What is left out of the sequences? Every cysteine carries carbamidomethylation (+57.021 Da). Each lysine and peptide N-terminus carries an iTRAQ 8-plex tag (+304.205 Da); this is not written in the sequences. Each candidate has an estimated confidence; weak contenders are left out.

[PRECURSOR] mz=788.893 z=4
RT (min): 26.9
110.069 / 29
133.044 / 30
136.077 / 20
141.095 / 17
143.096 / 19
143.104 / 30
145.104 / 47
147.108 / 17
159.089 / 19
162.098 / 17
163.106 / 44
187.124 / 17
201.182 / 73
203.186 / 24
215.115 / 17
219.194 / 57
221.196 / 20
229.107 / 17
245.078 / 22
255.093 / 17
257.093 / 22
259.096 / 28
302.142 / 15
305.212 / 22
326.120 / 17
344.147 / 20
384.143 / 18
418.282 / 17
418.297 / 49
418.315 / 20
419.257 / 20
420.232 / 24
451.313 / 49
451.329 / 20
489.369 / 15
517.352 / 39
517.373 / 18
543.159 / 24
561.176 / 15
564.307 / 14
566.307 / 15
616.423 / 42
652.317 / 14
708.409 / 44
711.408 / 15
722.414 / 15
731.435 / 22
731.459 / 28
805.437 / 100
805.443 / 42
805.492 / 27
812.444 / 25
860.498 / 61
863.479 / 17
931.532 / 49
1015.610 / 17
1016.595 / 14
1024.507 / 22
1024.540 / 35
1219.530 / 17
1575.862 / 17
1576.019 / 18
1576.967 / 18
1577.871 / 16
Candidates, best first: {"LVVDEAVNDDNSVVSMHPDTMEK": 0.90}
Formula: C119[13C]14H218N34[15N]2O47S2; Share of listed intensity explained: 26%; Backbone bonds with an ion: 10 of 22; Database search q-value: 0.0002; Protein: Cell division cycle protein 48 (Ahy_A08g039356, A0A445BWH0); Location: 31-53
Peak assignments:
110.069,imm. H
305.212,tag ion
418.297,b1
451.313,y1
489.369,a2
517.373,b2
616.423,b3
711.408,y3
731.459,b4
812.444,y4
860.498,b5
931.532,b6
1024.540,y6

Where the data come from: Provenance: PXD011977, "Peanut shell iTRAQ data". This one is from Arachis hypogaea. Sample details: run type: fraction series; material: shell; extract: high-pH reversed-phase peptide fraction; itraq channels: mixed treatment conditions. Protein cleavage by trypsin. Data acquired on TripleTOF 5600.